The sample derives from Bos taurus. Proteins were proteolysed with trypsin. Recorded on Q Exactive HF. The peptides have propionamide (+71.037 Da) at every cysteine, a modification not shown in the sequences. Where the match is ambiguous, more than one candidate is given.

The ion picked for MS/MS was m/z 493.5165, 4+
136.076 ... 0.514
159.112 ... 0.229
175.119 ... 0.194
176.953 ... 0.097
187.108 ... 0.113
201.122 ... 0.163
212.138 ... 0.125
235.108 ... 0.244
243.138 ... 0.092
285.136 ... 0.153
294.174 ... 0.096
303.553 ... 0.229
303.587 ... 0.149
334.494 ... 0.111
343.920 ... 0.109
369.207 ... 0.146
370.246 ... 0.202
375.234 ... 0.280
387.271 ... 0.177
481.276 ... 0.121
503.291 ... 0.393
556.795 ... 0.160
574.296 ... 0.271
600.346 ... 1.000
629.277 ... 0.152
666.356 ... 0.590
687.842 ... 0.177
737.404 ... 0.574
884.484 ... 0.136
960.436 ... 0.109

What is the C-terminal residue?
Arginine (R).

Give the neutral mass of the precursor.
Applying (m/z − 1.00728) × 4 yields 1970.037 Da.

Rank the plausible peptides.
KIQQVDFDLFHPSLQR (confident)

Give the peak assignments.
175.119 = y1 +R; 503.291 = y4 +SLQ; 600.346 = y5 +P; 737.404 = y6 +H; 369.207 = y6++; 556.795 = y9++ +DLF; 687.842 = y11++ +DF; 370.246 = b3 +KIQ; 481.276 = b4-NH3; 201.122 = int. SL; 285.136 = int. FH

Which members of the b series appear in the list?
b3.